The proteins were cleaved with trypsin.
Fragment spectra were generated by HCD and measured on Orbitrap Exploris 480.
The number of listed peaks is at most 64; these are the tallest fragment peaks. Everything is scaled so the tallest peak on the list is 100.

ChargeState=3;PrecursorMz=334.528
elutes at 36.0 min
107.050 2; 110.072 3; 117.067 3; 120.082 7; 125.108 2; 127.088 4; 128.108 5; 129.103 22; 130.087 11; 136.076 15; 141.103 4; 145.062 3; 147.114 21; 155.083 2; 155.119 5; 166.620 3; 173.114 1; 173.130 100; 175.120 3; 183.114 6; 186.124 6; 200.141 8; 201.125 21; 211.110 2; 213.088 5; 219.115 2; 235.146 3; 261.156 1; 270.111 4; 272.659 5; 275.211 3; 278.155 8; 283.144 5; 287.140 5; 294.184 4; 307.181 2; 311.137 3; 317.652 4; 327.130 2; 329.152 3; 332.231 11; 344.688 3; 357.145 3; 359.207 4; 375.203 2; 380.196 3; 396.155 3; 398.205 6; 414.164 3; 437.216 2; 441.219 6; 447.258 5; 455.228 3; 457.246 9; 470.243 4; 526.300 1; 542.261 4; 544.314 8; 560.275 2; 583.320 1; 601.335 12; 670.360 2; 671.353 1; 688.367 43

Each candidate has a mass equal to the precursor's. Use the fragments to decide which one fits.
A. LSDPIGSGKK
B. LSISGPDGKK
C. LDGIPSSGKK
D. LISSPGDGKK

Candidate B: LSISGPDGKK. Count the b and y ions that match: 5 for A, 11 for B, 4 for C and 8 for D.

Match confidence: 99%
Labelled peaks: 117.067 -> internal SG-CO | 127.088 -> internal GP-CO | 129.103 -> y1-H2O | 130.087 -> y1-NH3 | 145.062 -> internal SG | 147.114 -> y1 | 155.083 -> internal GP | 166.620 -> y3++ | 173.130 -> a2 | 183.114 -> b2-H2O | 186.124 -> internal GK | 201.125 -> b2 | 213.088 -> internal PD | 270.111 -> internal GPD | 272.659 -> y5++ | 275.211 -> y2 | 327.130 -> internal GPDG | 332.231 -> y3 | 344.688 -> y7++ | 357.145 -> internal SGPD | 398.205 -> internal PDGK | 447.258 -> y4 | 526.300 -> y5-H2O | 544.314 -> y5 | 583.320 -> y6-H2O | 601.335 -> y6 | 670.360 -> y7-H2O | 688.367 -> y7